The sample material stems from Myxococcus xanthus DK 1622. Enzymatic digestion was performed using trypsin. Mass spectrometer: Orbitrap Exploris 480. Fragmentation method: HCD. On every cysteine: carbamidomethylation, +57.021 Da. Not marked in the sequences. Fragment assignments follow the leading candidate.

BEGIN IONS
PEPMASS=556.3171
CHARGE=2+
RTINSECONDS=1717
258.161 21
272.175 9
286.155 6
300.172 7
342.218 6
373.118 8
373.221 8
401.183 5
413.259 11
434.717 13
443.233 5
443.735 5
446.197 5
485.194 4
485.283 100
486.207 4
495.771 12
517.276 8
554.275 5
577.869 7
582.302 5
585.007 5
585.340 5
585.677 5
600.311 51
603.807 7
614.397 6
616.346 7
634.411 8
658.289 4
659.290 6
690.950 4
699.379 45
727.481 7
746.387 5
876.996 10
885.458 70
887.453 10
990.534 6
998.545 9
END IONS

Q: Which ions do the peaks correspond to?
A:
internal-WV-CO	258.16
internal-LW-CO	272.18
internal-WV	286.16
internal-LW	300.17
internal-WVD	401.18
b3	413.26
y7-NH3²⁺	434.72
y7²⁺	443.23
y7²⁺ M+1	443.74
y4	485.28
y5-H2O	582.30
y5	600.31
y6	699.38
y7	885.46
y8	998.55

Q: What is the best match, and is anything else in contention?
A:
  ILWVDPVNR, 99%

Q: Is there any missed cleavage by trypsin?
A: Zero.

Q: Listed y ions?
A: y4, y5, y6, y7 and y8.